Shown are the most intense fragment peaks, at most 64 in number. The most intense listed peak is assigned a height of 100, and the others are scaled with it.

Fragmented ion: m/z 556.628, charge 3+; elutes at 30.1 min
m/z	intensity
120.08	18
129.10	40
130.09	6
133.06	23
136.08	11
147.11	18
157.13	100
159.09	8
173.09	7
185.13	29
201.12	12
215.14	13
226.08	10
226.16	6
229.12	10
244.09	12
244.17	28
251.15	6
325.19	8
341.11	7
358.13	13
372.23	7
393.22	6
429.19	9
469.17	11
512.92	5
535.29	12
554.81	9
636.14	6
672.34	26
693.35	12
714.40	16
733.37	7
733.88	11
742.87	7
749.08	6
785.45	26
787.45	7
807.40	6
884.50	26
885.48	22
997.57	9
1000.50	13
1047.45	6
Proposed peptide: ALENDQLVIHYQPK
Certainty: confident, 99%
Cleavages seen: 7 of 13 | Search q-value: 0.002 | Protein: Cyclic di-GMP phosphodiesterase PdeR (pdeR, P77334) | Protein positions: 416-429 | Species: Escherichia coli | Measured neutral mass: 1666.862 Da | Order not fixed by the main ion series: A1-L2, E3-L7, Y11-Q12
Marked peaks: y1-18 (129.10) | y1-17 (130.09) | immonium Y (136.08) | y1 (147.11) | a2 (157.13) | b2 (185.13) | EN-18 internal (226.08) | y2-18 (226.16) | EN internal (244.09) | y2 (244.17) | IH internal (251.15) | NDQ internal (358.13) | y6^2+ (393.22) | HYQ internal (429.19) | y4 (535.29) | y9-17^2+ (554.81) | y5 (672.34) | y7 (884.50)

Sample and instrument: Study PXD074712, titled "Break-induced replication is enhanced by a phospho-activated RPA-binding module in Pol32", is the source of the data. The study covers Escherichia coli and Saccharomyces cerevisiae. Recorded for this sample: material: recombinant Trx-Pol32 RBM (aa 248-264) fusion protein expressed in E. coli; treatment: in vitro kinase reaction with TAP-tagged Cdc5. The protease used was trypsin. Fragmentation was carried out by HCD, with Orbitrap Exploris 480 as the instrument.